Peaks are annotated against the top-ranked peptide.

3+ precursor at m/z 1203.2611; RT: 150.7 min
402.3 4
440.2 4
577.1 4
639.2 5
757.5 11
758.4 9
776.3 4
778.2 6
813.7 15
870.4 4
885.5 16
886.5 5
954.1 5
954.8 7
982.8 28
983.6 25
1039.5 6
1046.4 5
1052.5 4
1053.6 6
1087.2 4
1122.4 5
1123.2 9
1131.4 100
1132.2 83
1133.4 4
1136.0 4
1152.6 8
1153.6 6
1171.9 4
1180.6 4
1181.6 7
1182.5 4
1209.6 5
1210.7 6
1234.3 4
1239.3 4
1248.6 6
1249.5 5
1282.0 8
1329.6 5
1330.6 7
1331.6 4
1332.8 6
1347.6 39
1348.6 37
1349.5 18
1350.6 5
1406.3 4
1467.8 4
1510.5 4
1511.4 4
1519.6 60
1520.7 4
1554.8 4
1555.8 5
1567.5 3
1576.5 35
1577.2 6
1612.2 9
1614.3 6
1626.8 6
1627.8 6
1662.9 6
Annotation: 402.3: y3 +VQR | 757.5: y8 | 885.5: y9 +Q | 1152.6: y12 +PGI | 1209.6: y13 +G | 1467.8: y16 +GNS | 1554.8: y17 +S | 813.7: y18 2+ +A | 954.1: y21 2+ +PAI | 982.8: y22 2+ +G | 1131.4: y25 2+ +PSL | 1180.6: y26 2+ +V | 1282.0: y28 2+ +SD | 1046.4: b10 | 1133.4: b11 +S | 1248.6: b12 +D | 1347.6: b13 +V | 440.2: b5-H2O | 1329.6: b13-H2O | 1330.6: b13-NH3 | 1626.8: b16-H2O | 886.5: y9 isotope | 1153.6: y12 isotope | 1249.5: b12 isotope | 1331.6: b13-NH3 isotope | 1348.6: b13 isotope | 1555.8: y17 isotope | 1627.8: b16-H2O isotope
Assignment: (ac)-AATTANPEM(ox)TSDVPSLGPAIASGNSGPGIQGGGAIVQR (confidence 0.90)
Modifications: acetylation on the N-terminus and oxidation on M9; Molecular formula: C150H247N45O56S; Calculated mass: 3606.7584 Da; Mass error: +0.8 ppm; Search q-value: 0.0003; Precursor neutral mass: 3606.761 Da

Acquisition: The material is from Homo sapiens. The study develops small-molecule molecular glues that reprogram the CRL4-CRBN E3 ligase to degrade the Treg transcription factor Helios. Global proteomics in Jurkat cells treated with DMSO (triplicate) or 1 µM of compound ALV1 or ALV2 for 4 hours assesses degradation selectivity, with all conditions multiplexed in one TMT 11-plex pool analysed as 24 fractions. Proteolysis was carried out with trypsin. Recorded with CID fragmentation (instrument: Orbitrap Fusion Lumos). Expect fragment mass errors of up to 0.5 m/z.